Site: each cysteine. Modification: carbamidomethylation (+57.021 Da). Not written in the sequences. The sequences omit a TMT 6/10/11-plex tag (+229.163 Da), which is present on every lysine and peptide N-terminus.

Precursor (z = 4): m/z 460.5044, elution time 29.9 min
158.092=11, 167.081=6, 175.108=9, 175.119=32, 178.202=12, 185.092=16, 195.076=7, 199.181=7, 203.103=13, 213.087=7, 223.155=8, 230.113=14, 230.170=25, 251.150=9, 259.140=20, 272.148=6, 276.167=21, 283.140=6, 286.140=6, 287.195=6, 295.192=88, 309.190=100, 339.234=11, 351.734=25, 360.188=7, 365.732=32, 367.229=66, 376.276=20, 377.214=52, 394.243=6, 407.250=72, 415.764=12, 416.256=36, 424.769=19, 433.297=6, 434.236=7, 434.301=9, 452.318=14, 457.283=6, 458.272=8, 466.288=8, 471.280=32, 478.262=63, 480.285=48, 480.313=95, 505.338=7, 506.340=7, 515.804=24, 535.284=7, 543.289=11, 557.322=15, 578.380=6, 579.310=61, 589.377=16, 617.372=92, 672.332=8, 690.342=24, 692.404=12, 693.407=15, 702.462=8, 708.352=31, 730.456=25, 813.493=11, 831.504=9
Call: HIHITQATETTTTR - very strong
Chemical formula: C75[13C]4H132N23[15N]O26; Calculated mass: 1837.9849 Da; Mass error: +1.9 ppm; Explained intensity: 76%; Protein: Clathrin interactor 1 (Clint1, Q99KN9); Location: 269-282; Observed mass: 1837.988 Da; Order taken from the database: none
Fragment matches:
mz,ion
175.119,y1
276.167,y2
377.214,y3
478.262,y4
579.310,y5
708.352,y6
367.229,b1
480.313,b2
617.372,b3
309.190,b3^2
730.456,b4
365.732,b4^2
831.504,b5
416.256,b5^2
480.285,b6^2
515.804,b7^2
158.092,y1-NH3
259.140,y2-NH3
360.188,y3-NH3
690.342,y6-H2O
813.493,b5-H2O
407.250,b5-H2O^2
471.280,b6-H2O^2
557.322,b8-H2O^2
339.234,a1
452.318,a2
589.377,a3
702.462,a4
175.108,internal TT-CO
185.092,internal TT-H2O
203.103,internal TT
223.155,internal IH-CO
230.113,internal TQ
251.150,internal IH
230.170,cleaved tag

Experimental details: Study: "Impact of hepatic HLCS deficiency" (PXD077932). Species: Mus musculus. The sample: run type: fraction series; material: liver; genotype: Hlcs floxed; time: 24 h fasted; tmt mix: eGFP-injected control and iCre-injected Hlcs liver knockout; fraction: 14. Cleaved with trypsin. Run on Orbitrap Fusion Lumos, fragmented with HCD.